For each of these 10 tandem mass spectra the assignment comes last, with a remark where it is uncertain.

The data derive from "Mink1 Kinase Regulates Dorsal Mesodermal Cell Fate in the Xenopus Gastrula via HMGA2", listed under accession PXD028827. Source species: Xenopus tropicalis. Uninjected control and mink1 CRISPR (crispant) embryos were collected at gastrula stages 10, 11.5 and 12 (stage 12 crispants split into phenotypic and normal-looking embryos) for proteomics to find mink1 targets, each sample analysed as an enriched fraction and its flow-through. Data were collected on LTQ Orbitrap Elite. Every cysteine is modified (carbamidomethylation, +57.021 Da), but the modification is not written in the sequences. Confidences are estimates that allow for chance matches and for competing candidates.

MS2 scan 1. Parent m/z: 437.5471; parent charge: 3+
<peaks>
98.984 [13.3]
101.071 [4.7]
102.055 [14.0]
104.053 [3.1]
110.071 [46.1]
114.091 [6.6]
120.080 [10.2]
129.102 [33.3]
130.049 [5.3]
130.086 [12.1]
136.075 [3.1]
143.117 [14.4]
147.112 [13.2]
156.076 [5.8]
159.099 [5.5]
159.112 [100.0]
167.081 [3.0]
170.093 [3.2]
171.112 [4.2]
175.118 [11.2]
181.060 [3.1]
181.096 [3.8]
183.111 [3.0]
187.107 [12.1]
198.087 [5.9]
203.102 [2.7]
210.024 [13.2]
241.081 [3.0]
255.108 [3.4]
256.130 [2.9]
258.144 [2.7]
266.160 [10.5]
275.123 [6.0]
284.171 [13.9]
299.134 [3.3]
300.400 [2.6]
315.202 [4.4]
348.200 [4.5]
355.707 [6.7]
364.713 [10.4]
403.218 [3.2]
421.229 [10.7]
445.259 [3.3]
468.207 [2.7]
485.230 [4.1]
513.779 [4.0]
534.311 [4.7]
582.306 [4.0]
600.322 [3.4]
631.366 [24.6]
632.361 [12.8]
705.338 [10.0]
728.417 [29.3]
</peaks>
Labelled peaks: 159.112: a2 | 110.071: H immonium | 129.102: y1-H2O | 728.417: y6 | 631.366: y5 | 284.171: y2 | 147.112: y1 | 632.361: y5 13C | 187.107: b2 | 130.086: y1-NH3 | 421.229: y3 | 266.160: y2-H2O | 364.713: y6²⁺ | 275.123: HH internal | 101.071: Q immonium | 534.311: y4 | 348.200: PIH internal | 485.230: b5-H3PO4 | 513.779: y9-H3PO4²⁺ | 582.306: PPIHH internal | 445.259: PPIH internal | 403.218: y3-H2O | 256.130: b3-H3PO4
Possible peptides:
1) SVS[Phospho]QTPPIHHK	toss-up
2) SVSQT[Phospho]PPIHHK	toss-up
Localization is not certain.

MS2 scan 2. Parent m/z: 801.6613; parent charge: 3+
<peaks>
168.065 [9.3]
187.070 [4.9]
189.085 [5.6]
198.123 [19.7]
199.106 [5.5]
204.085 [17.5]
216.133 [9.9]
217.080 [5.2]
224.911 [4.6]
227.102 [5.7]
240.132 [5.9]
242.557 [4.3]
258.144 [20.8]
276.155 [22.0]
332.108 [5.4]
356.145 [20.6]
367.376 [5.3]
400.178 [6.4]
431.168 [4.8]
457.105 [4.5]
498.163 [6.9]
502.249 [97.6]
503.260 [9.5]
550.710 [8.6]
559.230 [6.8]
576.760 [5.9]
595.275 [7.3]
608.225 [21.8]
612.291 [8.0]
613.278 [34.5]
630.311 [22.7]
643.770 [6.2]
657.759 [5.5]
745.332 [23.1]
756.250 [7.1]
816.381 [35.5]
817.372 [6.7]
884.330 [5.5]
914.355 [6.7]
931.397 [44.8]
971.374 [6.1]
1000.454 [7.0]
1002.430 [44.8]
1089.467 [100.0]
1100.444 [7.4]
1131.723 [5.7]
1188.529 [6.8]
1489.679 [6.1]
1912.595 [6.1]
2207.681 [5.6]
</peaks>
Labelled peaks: 1089.467: y10 | 502.249: y4 | 931.397: y8 | 1002.430: y9 | 816.381: y7 | 613.278: y5-NH3 | 745.332: y6 | 630.311: y5 | 276.155: y2 | 608.225: b10²⁺ | 258.144: y2-H2O | 356.145: PEE internal | 198.123: b2-H2O | 216.133: b2 | 503.260: y4 13C | 550.710: b9²⁺ | 612.291: y5-H2O | 756.250: b6 | 498.163: b4 | 1188.529: y11 | 559.230: b10-H3PO4²⁺ | 817.372: y7 13C | 914.355: y8-NH3 | 400.178: b4-H3PO4 | 643.770: y12-NH3²⁺ | 227.102: PE internal | 189.085: DT-CO internal | 884.330: b7 | 657.759: b11²⁺ | 199.106: b2-NH3 | 332.108: DTD internal | 217.080: DT internal | 187.070: AD internal
Possible peptides:
1) KSS[Phospho]DEEKDTDVSADADQPEEK	likely
2) KS[Phospho]SDEEKDTDVSADADQPEEK	long shot
Localization is not certain.

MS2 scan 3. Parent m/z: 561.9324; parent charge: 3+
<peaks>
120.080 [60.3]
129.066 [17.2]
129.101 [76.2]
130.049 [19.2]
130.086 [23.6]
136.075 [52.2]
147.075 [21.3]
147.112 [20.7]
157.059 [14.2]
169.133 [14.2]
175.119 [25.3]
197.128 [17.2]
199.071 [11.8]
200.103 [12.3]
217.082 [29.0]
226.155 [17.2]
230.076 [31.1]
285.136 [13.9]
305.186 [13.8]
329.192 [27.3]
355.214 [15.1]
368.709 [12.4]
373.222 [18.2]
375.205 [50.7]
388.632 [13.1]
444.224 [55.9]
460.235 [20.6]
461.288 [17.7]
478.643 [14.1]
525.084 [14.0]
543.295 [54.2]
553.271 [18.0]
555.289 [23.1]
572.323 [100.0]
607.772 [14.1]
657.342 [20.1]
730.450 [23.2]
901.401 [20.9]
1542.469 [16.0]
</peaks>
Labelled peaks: 572.323: b5 | 129.101: y1-H2O | 120.080: F immonium | 444.224: y4-H3PO4 | 543.295: y5-H3PO4 | 375.205: y3 | 130.086: y1-NH3 | 555.289: b5-NH3 | 901.401: y8-H3PO4 | 147.112: y1 | 657.342: y6-H3PO4 | 373.222: b3 | 226.155: b2 | 355.214: b3-H2O | 200.103: AQ internal
Possible peptides:
1) KPFAQLN[Deamidated]ENVS[Phospho]PMK	very likely
2) KPFAQLNEN[Deamidated]VS[Phospho]PMK	long shot
Localization is not certain.
Intensity explained: 55%

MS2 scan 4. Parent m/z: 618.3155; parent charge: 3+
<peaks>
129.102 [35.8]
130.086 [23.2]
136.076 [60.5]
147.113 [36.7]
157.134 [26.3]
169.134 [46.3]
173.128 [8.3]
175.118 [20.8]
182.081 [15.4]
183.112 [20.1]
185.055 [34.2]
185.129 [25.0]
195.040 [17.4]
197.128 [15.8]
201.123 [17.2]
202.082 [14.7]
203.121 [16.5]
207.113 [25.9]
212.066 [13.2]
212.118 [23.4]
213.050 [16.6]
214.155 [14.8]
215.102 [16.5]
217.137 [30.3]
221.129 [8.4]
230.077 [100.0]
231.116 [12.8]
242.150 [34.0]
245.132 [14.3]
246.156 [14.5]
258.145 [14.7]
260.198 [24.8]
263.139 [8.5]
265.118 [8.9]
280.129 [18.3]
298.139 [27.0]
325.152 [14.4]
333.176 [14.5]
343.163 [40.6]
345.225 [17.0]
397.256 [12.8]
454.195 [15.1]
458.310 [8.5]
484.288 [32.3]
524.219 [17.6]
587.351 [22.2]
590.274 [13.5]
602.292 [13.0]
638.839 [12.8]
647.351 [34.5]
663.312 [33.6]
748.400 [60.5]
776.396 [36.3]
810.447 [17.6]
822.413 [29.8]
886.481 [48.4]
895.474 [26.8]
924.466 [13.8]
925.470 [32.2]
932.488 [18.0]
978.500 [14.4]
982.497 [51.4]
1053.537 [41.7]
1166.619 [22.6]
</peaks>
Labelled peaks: -
Possible peptides: unknown

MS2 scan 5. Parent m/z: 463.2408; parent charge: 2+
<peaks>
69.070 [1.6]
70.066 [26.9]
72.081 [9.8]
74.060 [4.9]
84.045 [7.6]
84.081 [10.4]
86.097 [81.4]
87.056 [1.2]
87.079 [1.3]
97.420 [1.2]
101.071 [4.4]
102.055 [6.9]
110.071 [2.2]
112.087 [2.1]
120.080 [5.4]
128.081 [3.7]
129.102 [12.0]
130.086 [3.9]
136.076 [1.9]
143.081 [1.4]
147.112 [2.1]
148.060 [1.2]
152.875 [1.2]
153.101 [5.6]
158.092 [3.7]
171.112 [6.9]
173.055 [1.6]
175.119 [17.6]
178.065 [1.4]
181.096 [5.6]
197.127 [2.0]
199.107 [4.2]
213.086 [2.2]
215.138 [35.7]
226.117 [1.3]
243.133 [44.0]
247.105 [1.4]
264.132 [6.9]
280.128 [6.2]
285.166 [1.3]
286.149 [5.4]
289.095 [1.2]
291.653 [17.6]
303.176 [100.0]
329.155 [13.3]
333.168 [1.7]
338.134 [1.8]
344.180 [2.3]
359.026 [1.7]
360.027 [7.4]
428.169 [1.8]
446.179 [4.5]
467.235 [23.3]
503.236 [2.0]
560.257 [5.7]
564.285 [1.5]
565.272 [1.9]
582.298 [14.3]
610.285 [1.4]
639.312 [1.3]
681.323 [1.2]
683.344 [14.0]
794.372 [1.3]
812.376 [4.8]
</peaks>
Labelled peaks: 86.097: L/I immonium | 243.133: b2 | 215.138: a2 | 175.119: y1 | 291.653: y4²⁺ | 582.298: y4 | 683.344: y5 | 84.045: E-H2O immonium | 102.055: E immonium | 74.060: T immonium | 158.092: y1-NH3 | 344.180: b3 | 112.087: R-NH3 immonium | 565.272: y4-NH3 | 333.168: y5-H2O²⁺ | 564.285: y4-H2O | 794.372: y6-H2O
Possible peptides:
1) LETLT[Phospho]IR	near certain
Intensity explained: 45%

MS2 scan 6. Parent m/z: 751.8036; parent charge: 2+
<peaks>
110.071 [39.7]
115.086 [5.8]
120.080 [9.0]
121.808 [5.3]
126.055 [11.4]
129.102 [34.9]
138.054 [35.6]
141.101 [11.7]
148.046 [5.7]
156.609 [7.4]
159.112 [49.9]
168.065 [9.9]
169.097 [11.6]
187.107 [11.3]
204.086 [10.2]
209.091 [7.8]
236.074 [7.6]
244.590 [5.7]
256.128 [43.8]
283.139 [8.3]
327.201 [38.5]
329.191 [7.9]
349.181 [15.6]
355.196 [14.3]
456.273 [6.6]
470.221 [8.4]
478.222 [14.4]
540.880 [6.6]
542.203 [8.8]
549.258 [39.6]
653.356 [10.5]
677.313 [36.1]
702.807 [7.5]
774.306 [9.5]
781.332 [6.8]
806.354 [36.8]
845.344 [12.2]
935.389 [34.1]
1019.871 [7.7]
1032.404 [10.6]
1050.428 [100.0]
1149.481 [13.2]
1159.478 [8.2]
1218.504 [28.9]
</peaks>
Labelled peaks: 1050.428: y9 | 159.112: a2 | 256.128: b3-H3PO4 | 549.258: y5 | 806.354: y7 | 677.313: y6 | 935.389: y8 | 1218.504: y11-H3PO4 | 349.181: y3 | 478.222: y4 | 355.196: b4-H3PO4 | 1149.481: y10 | 169.097: b2-H2O | 187.107: b2 | 1032.404: y9-H2O | 470.221: b5-H3PO4 | 702.807: prec-H3PO4²⁺
Possible peptides:
1) SVS[Phospho]VDEEQAESSR	very likely
2) S[Phospho]VSVDEEQAESSR	long shot
Localization is not certain.
Intensity explained: 58%

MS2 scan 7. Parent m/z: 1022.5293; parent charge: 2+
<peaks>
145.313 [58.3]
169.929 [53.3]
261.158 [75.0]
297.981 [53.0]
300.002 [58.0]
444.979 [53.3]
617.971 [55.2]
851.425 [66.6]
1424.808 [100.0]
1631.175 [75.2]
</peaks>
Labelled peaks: -
Possible peptides: no confident match

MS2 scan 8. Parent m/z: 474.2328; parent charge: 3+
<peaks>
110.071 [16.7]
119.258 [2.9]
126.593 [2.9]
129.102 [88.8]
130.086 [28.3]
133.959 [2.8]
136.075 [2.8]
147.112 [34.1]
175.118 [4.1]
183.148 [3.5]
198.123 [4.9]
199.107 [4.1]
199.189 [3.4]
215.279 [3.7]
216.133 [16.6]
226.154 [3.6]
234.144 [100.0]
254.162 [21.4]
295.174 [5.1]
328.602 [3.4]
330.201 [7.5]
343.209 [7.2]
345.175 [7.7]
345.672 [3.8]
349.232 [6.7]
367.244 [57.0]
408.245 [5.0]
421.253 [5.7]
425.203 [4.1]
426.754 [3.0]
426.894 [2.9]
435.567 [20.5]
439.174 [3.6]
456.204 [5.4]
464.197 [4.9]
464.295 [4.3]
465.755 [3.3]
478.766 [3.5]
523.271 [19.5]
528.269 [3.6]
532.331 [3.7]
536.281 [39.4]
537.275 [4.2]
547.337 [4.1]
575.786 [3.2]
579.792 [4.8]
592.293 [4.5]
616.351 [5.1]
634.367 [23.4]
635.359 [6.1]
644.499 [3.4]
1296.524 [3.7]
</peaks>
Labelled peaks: 234.144: y2 | 129.102: y1-H2O | 367.244: b3 | 147.112: y1 | 130.086: y1-NH3 | 634.367: b6-H3PO4 | 254.162: b2 | 216.133: y2-H2O | 345.175: y6²⁺ | 349.232: b3-H2O | 635.359: b6-H3PO4 13C | 456.204: PKDD internal | 464.197: y4 | 592.293: y5 | 464.295: b4 | 175.118: b3-H2O²⁺ | 199.107: PT internal | 547.337: b5-H2O | 345.672: y6²⁺ 13C | 226.154: PK internal
Possible peptides:
1) RPLPTS[Phospho]PKDDSK	likely
2) RPLPT[Phospho]SPKDDSK	long shot
Localization is not certain.

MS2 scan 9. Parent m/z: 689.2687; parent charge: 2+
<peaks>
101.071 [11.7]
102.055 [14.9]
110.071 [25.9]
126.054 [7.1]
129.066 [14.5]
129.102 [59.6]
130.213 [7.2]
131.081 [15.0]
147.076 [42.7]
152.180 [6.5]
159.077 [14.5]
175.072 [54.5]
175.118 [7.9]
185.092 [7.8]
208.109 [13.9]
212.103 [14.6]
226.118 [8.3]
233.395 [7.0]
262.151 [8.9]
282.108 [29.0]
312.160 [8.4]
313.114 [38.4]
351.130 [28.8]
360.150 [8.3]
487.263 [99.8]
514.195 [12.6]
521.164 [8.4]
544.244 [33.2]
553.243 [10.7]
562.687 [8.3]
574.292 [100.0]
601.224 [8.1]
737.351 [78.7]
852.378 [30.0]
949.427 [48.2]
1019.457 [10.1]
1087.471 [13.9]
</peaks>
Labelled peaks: 574.292: y5 | 487.263: y4 | 737.351: y6 | 175.072: b2 | 949.427: y8 | 147.076: a2 | 852.378: y7 | 101.071: Q immonium | 553.243: y10-H3PO4²⁺ | 262.151: y2 | 226.118: PQ internal | 175.118: y1 | 185.092: SP internal
Possible peptides:
1) SSSS[Phospho]PDYSPQSR	very likely
2) SSS[Phospho]SPDYSPQSR	long shot
Localization is not certain.
Intensity explained: 55%

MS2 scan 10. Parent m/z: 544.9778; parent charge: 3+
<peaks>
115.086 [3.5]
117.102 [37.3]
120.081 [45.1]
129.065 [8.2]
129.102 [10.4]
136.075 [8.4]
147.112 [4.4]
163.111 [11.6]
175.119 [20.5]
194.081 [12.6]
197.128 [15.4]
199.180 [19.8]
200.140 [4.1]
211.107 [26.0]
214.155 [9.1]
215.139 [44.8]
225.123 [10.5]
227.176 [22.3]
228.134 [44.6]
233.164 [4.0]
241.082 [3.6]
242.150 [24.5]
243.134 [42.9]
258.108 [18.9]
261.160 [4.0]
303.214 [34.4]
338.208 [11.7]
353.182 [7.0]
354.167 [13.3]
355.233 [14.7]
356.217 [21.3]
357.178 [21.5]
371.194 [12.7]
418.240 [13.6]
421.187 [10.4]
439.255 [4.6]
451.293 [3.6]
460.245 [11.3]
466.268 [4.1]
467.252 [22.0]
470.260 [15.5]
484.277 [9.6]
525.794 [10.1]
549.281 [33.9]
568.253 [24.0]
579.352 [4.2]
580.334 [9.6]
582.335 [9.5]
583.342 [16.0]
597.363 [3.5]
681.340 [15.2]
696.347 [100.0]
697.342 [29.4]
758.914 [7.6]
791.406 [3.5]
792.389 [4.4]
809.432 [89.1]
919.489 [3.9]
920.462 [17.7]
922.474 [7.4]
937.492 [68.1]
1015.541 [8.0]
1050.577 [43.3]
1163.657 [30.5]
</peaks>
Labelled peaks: -
Possible peptides: no reliable match